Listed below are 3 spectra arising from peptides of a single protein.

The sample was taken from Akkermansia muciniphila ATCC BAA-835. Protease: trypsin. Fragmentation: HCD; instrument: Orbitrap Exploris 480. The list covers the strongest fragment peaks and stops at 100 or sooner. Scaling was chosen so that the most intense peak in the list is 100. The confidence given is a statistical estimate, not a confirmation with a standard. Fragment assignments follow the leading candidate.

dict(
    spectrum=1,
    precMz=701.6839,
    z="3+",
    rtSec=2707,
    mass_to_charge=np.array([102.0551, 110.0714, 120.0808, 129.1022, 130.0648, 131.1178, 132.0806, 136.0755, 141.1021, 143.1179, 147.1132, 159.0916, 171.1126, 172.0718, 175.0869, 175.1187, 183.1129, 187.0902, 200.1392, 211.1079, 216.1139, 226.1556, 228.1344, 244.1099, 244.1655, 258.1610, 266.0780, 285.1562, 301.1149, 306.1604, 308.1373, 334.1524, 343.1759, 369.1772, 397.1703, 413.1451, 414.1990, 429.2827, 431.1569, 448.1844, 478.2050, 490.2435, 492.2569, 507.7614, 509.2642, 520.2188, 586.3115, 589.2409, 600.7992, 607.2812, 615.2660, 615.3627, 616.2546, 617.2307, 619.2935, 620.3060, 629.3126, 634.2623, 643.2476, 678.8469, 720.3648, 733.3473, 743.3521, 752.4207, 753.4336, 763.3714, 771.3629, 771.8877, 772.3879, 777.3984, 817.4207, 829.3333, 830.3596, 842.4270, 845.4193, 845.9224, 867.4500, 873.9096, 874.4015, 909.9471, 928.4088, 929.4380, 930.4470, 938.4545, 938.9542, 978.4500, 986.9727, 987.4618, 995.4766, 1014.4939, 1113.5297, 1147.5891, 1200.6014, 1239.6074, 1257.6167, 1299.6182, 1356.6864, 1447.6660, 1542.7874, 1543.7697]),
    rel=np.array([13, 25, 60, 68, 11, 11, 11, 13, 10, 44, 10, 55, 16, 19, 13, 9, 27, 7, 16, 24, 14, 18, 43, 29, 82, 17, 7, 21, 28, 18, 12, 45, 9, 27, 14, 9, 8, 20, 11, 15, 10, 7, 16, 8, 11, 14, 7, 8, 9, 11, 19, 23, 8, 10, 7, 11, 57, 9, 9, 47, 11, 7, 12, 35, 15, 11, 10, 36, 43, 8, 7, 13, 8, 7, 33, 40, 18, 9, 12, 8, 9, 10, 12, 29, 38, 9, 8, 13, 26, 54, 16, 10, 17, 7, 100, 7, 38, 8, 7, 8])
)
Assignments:
* 147.11 = y1 +K
* 244.17 = y2 +P
* 429.28 = y4 +GK
* 615.36 = y5 +W
* 752.42 = y6 +H
* 867.45 = y7 +D
* 507.76 = y8^2 +F
* 1200.60 = y9 +W
* 600.80 = y9^2
* 1257.62 = y10 +G
* 629.31 = y10^2
* 1356.69 = y11 +V
* 678.85 = y11^2
* 771.89 = y12^2 +W
* 845.42 = y13^2 +F
* 909.95 = y14^2 +E
* 938.45 = y15^2 +G
* 995.48 = y16^2 +N
* 228.13 = b2 +IN
* 285.16 = b3 +G
* 414.20 = b4 +E
* 129.10 = y1-H2O
* 226.16 = y2-H2O
* 1239.61 = y10-H2O
* 620.31 = y10-H2O^2
* 763.37 = y12-NH3^2
* 211.11 = b2-NH3
* 397.17 = b4-NH3
* 200.14 = a2
* 172.07 = int(NG)
* 216.11 = int(GW-CO)
* 244.11 = int(GW)
* 301.11 = int(NGE)
* 343.18 = int(WVG)
* 448.18 = int(NGEF)
* 490.24 = int(FWVG)
* 509.26 = int(HWGK)
* 520.22 = int(GEFW)
* 102.06 = imm. E
* 110.07 = imm. H
* 120.08 = imm. F
* 159.09 = imm. W
* 772.39 = y12^2 isotope
* 845.92 = y13^2 isotope
* 938.95 = y15^2 isotope
ID: INGEFWVGWFDHWGKPK [99%]

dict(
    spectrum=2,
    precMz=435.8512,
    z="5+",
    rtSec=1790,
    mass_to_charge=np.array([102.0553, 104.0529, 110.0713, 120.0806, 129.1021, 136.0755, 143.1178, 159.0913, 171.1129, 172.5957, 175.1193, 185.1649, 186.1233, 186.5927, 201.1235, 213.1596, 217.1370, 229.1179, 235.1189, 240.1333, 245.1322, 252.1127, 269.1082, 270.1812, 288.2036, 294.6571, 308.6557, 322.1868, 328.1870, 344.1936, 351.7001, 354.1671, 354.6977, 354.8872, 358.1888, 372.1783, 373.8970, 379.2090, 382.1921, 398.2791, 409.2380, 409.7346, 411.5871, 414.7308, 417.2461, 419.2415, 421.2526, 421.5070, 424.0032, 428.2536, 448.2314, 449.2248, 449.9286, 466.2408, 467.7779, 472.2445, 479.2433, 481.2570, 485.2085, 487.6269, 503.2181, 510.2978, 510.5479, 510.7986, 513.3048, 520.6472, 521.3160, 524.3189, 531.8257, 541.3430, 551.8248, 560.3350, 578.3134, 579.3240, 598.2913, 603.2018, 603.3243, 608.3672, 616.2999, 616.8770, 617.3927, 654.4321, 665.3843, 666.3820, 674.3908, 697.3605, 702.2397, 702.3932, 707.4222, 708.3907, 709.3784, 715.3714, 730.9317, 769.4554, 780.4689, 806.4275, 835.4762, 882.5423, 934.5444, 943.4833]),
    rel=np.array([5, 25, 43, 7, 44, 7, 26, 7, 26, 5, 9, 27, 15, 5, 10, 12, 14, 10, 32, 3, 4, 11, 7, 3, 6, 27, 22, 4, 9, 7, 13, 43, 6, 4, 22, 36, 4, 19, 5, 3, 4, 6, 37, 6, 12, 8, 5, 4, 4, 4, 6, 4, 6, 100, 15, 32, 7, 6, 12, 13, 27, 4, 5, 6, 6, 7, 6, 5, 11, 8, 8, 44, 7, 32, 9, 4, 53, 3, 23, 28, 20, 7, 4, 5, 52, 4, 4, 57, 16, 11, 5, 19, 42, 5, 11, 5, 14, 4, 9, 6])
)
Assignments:
* 175.12 = y1 +R
* 322.19 = y2 +F
* 379.21 = y3 +G
* 466.24 = y4 +S
* 579.32 = y5 +L
* 707.42 = y6 +K
* 835.48 = y7 +Q
* 934.54 = y8 +V
* 467.78 = y8^2
* 531.83 = y9^2 +K
* 354.89 = y9^3
* 560.34 = y10^2 +G
* 373.90 = y10^3
* 616.88 = y11^2 +L
* 411.59 = y11^3
* 674.39 = y12^2 +D
* 449.93 = y12^3
* 730.93 = y13^2 +L
* 487.63 = y13^3
* 780.47 = y14^2 +V
* 520.65 = y14^3
* 235.12 = b2 +HP
* 372.18 = b3 +H
* 186.59 = b3^2
* 503.22 = b4 +M
* 252.11 = b4^2
* 616.30 = b5 +I
* 308.66 = b5^2
* 715.37 = b6 +V
* 358.19 = b6^2
* 414.73 = b7^2 +L
* 943.48 = b8 +D
* 472.24 = b8^2
* 448.23 = y4-H2O
* 409.24 = y7-H2O^2
* 409.73 = y7-NH3^2
* 551.82 = y10-NH3^2
* 608.37 = y11-NH3^2
* 665.38 = y12-H2O^2
* 354.17 = b3-H2O
* 485.21 = b4-H2O
* 598.29 = b5-H2O
* 697.36 = b6-H2O
* 143.12 = int(LG-CO)
* 171.11 = int(LG)
* 185.16 = int(IV-CO)
* 186.12 = int(GK)
* 201.12 = int(LS)
* 213.16 = int(IV)
* 217.14 = int(MI-CO)
* 229.12 = int(LD)
* 245.13 = int(MI)
* 269.11 = int(HM)
* 328.19 = int(VLD)
* 382.19 = int(HMI)
* 398.28 = int(LGKV)
* 479.24 = int(PHMI)
* 481.26 = int(HMIV)
* 578.31 = int(PHMIV)
* 104.05 = imm. M
* 110.07 = imm. H
* 120.08 = imm. F
ID: HPHMIVLDLGKVQKLSGFR [99%]

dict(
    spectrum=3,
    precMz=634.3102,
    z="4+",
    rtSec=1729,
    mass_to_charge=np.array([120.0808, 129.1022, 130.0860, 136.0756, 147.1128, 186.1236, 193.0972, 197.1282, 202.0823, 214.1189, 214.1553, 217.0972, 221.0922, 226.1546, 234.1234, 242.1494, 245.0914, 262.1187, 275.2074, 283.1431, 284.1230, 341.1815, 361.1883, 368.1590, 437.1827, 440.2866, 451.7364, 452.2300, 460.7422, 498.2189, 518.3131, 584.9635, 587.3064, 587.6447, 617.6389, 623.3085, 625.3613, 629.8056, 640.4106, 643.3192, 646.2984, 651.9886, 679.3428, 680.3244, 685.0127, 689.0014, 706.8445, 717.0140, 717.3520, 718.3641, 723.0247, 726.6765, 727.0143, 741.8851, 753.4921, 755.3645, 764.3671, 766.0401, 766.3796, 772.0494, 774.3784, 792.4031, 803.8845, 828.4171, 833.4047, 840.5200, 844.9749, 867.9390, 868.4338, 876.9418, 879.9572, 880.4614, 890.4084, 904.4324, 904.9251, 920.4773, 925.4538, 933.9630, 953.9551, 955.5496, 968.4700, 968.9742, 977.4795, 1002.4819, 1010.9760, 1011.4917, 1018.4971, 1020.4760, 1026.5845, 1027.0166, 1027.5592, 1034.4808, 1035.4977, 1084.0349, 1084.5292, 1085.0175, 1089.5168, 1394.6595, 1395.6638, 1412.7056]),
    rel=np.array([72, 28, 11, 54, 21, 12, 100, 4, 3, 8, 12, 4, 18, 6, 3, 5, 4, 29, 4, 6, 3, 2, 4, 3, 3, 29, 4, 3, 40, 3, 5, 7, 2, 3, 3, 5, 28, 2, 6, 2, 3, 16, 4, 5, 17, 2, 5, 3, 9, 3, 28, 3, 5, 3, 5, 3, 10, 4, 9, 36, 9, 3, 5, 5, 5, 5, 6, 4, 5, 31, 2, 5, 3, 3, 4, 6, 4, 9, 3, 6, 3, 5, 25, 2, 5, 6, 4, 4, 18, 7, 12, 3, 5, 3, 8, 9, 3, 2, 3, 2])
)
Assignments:
* 147.11 = y1 +K
* 275.21 = y2 +K
* 518.31 = y4 +GW
* 920.48 = y7 +MRD
* 460.74 = y7^2
* 1035.50 = y8 +D
* 1412.71 = y11 +TYL
* 764.37 = y12^2 +D
* 828.42 = y13^2 +K
* 876.94 = y14^2 +P
* 584.96 = y14^3
* 933.96 = y15^2 +N
* 977.48 = y16^2 +S
* 651.99 = y16^3
* 1027.02 = y17^2 +V
* 685.01 = y17^3
* 1084.03 = y18^2 +N
* 723.02 = y18^3
* 772.05 = y19^3 +F
* 221.09 = b2 +GY
* 368.16 = b3 +F
* 129.10 = y1-H2O
* 130.09 = y1-NH3
* 451.74 = y7-H2O^2
* 452.23 = y7-NH3^2
* 1395.66 = y11-NH3
* 755.36 = y12-H2O^2
* 867.94 = y14-H2O^2
* 868.43 = y14-NH3^2
* 925.45 = y15-NH3^2
* 968.47 = y16-H2O^2
* 968.97 = y16-NH3^2
* 193.10 = a2
* 629.81 = p-H2O^4
* 186.12 = int(NV-CO)
* 202.08 = int(SN)
* 214.12 = int(NV)
* 226.15 = int(PK)
* 234.12 = int(FN-CO)
* 262.12 = int(FN)
* 341.18 = int(PKD)
* 361.19 = int(FNV)
* 120.08 = imm. F
* 136.08 = imm. Y
ID: GYFNVSNPKDTYLDMRDGWKK [99%]
Probably co-isolated: QIADSLSIPPVK (2+), giving b2 242.15, y4 440.29, y7 753.49, y8 840.52, y9 955.55, y10 1026.58

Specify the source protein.
Beta-galactosidase (Amuc_1686, B2UM60).

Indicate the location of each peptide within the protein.
INGEFWVGWFDHWGKPK (261-277), GYFNVSNPKDTYLDMRDGWKK (533-553), HPHMIVLDLGKVQKLSGFR (734-752).

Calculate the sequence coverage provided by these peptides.
57 of 780 residues covered (7%).